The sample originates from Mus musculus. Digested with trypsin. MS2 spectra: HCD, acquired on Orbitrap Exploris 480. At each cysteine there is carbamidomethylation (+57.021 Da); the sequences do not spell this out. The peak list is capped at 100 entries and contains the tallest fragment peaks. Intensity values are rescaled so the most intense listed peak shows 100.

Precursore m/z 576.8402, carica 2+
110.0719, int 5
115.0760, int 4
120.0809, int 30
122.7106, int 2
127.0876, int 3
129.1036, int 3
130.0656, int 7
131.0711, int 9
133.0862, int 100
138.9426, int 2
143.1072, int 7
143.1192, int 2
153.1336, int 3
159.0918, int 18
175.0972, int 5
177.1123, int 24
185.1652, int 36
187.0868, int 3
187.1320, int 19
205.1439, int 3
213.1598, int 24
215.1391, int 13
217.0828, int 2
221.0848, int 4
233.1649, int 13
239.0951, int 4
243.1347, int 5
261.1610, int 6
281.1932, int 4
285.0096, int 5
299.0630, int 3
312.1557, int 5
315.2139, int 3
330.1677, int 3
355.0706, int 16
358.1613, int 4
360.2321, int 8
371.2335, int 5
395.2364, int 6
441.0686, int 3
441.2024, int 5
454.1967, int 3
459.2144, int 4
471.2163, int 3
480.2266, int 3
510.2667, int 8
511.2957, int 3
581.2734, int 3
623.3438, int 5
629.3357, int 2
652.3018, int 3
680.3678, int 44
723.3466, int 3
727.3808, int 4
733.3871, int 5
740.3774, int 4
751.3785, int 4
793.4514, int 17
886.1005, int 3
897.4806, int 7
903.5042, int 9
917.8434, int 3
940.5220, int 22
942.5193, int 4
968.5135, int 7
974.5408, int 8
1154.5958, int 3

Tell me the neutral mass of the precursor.
Evaluating 2 × (m/z − 1.00728) gives 1151.666 Da.

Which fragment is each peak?
120.0809 = imm(F), 153.1336 = y1, 185.1652 = a2, 213.1598 = b2, 281.1932 = y3, 360.2321 = b3, 395.2364 = y4, 510.2667 = y5, 511.2957 = y10-18^2, 623.3438 = y6, 680.3678 = y7, 793.4514 = y8, 940.5220 = y9

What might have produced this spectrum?
LVFLGLDNAGK(+6.02), probability 99%

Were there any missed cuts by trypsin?
None were missed.

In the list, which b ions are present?
b2 and b3.

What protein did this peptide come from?
Small COPII coat GTPase SAR1A (Sar1a, P36536), residues 28 to 38 (other genes whose proteins hold it: 1).